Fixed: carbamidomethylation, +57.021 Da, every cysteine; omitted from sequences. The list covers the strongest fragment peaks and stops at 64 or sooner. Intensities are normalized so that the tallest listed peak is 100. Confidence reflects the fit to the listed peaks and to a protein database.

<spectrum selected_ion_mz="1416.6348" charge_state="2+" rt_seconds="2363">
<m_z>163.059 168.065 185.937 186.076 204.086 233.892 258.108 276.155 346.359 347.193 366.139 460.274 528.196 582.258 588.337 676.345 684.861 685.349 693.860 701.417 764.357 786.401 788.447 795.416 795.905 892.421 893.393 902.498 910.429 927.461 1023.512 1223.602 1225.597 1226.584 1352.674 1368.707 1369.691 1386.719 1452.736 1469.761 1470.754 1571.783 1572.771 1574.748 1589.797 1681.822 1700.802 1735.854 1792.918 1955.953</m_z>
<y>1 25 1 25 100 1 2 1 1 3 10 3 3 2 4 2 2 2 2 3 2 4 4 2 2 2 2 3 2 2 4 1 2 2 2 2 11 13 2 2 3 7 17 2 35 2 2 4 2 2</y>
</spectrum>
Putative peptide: QELN(+1444.53)NSLQIAEK as its M+1 isotope (confidence 90%)
Formula: C114H191N21O61
Backbone bonds with an ion: 8 of 11
Protein's organism: Zalophus californianus
Precursor neutral mass: 2831.255 Da (M+1 peak)
What each peak is: y2 = 276.16; y3 = 347.19; y4 = 460.27; y5 = 588.34; y6 = 701.42; y7 = 788.45; y8 = 902.50; b2 = 258.11; b8 = 927.46; b5-NH3 = 582.26; b8-NH3 = 910.43; b9-NH3 = 1023.51; b11-NH3 = 1223.60; HexNAc-2H2O = 168.07; HexNAc-H2O = 186.08; HexNAc = 204.09; HexHexNAc = 366.14; Hex2HexNAc = 528.20; Y0^2+ = 693.86; Y1^2+ = 795.42; Y0 = 1386.72; Y1 = 1589.80; Y1+Fuc = 1735.85

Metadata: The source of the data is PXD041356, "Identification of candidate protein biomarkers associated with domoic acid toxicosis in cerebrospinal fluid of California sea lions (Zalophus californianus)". This one is from Zalophus californianus. Experimental condition: material: cerebrospinal fluid; setting: stranded animals in rehabilitation, collected post-mortem. Enzyme: trypsin. MS instrument: Orbitrap Fusion Lumos.